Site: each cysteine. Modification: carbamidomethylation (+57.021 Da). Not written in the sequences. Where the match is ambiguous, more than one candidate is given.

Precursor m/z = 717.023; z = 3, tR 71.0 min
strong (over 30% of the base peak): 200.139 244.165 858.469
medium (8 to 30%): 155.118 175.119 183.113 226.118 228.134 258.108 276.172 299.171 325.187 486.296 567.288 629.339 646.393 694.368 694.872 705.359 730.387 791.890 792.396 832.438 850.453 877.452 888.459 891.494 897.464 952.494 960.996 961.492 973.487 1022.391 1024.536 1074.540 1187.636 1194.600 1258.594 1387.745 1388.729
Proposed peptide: FKSGFPQVSM[Oxidation]FFTHTFPK (99%)
Modifications: oxidation on M10; Molecular formula: C104H145N23O25S; Monoisotopic mass: 2148.0503 Da; Species: Homo sapiens; Stretches of unproven order: F1-K2, S3-F5, P6-Q7, S9-M10, H14-F16, P17-K18
Peak identities: 244.165 -> y2, 629.339 -> y5, 730.387 -> y6, 877.452 -> y7, 1024.536 -> y8, 1258.594 -> y10, 791.890 -> y13++, 276.172 -> b2, 567.288 -> b5, 792.396 -> b7, 1194.600 -> y10-CH4SO, 961.492 -> b9-NH3, 325.187 -> internal PQV
Probable co-eluting peptide: NIQEYLSILTDPDGKGKEK [z=3] - 228.134 -> b2, 858.469 -> y8, 973.487 -> y9, 1074.540 -> y10, 1387.745 -> y13

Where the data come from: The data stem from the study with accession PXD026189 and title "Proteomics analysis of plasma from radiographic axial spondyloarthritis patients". The biological material was derived from Homo sapiens. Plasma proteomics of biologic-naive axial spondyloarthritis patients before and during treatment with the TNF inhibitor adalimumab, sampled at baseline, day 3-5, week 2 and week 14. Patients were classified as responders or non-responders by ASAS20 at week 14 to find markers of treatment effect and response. Digestion of the proteins employed trypsin. These spectra were measured on Q Exactive HF.